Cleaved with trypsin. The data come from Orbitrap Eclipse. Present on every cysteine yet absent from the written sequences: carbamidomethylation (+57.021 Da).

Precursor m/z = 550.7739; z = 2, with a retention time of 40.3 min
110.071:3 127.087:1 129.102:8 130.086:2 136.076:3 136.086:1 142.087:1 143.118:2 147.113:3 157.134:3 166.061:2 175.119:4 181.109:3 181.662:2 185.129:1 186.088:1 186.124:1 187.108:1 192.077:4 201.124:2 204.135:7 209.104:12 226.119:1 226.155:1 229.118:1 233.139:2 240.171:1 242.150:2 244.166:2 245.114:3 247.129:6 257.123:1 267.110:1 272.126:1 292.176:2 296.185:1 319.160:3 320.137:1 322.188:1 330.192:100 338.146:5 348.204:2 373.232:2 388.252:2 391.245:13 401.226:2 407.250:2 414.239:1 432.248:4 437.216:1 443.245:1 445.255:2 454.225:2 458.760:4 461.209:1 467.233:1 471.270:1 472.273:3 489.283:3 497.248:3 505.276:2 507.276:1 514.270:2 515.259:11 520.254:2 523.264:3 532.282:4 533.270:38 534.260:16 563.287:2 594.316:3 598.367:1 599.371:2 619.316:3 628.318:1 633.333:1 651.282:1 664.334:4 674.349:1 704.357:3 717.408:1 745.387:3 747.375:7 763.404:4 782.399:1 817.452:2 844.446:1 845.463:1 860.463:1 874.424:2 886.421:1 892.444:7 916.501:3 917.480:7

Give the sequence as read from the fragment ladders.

Precursor (2+) at m/z 550.7739: neutral mass 1099.533 Da.

The y series goes from the C-terminus, and its starting value is water plus a proton (19.018):
y1 147.113: +128.095 = K
y2 204.135: +57.022 = G
y3 319.160: +115.025 = D
y4 432.248: +113.088 = L/I
y5 563.287: +131.039 = M
y6 664.334: +101.047 = T
y7 763.404: +99.070 = V
y8 892.444: +129.040 = E
What is left from the last y ion to MH+: 208.10 = a gap that could be A + H

b ions, from the N-terminus, starting at a proton (1.007):
b2 209.104: +208.097 = a gap that could be A + H
b3 338.146: +129.042 = E
b4 437.216: +99.070 = V

Together the steps give <208.097>EVTMLDGK, with each open stretch written as its mass. L is written for L/I.

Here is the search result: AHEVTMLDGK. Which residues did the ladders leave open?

The gap of 208.097 is AH, calculated 208.096.
Whole peptide: calculated 1099.533 Da, measured 1099.533.

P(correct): 99%
Peak assignments: H immonium 110.071 | y1-H2O 129.102 | y1-NH3 130.086 | y1 147.113 | a2 181.109 | y2-H2O 186.124 | y2-NH3 187.108 | y2 204.135 | b2 209.104 | y3 319.160 | b3-H2O 320.137 | b3 338.146 | y4-H2O 414.239 | y4 432.248 | b4 437.216 | EVTM internal 461.209 | y9^2+ 515.259 | b5-H2O 520.254 | y5 563.287 | y6 664.334 | y7-H2O 745.387 | y7 763.404 | y8 892.444